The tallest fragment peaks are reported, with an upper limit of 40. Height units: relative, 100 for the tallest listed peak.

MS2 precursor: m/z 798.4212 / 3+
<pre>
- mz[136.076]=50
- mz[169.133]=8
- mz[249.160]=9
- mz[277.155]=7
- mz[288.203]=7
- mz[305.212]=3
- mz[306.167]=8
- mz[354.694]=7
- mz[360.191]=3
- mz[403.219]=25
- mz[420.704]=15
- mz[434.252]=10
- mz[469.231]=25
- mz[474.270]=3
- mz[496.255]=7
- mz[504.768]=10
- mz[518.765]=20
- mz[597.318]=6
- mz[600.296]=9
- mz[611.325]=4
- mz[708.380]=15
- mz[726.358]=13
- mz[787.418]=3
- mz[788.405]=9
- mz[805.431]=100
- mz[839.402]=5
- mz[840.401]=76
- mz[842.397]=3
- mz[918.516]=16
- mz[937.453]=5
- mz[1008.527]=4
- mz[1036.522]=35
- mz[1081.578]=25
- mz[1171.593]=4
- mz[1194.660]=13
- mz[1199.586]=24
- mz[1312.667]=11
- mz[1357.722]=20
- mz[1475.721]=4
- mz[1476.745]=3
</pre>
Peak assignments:
288.203: y2
474.270: y4
611.325: y5
306.167: y5 2+
708.380: y6
354.694: y6 2+
805.431: y7
403.219: y7 2+
918.516: y8
1081.578: y9
1194.660: y10
1357.722: y11
434.252: b1
597.318: b2
726.358: b3
840.401: b4
937.453: b5
1036.522: b6
1199.586: b7
1312.667: b8
1475.721: b9
787.418: y7-H2O
788.405: y7-NH3
1008.527: a6
1171.593: a7
249.160: YI-CO internal
277.155: YI internal
360.191: PVY internal
136.076: imm. Y
305.212: whole tag
What it could be:
1) (+304.21)-EYENPVYIYLPPHGELR [firm, 99%]
Elemental formula: C105[13C]7H165N26[15N]O31 | Calculated monoisotopic mass: 2392.2370 Da | Precursor mass error: +2.0 ppm | Intensity explained: 83% | Bond coverage: 14 of 16 | Protein: Acetyl-coa carboxylase (ACC1, B7G7S4) | Position in protein: 1864-1880 | Species: Phaeodactylum tricornutum | Residues whose order the peaks leave open: G14-E15, L16-R17

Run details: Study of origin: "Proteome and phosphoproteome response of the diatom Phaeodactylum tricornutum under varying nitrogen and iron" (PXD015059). Material from Phaeodactylum tricornutum was analysed. Sample details: material: cells. Cleavage enzyme: trypsin. Data acquired on LTQ Orbitrap Velos.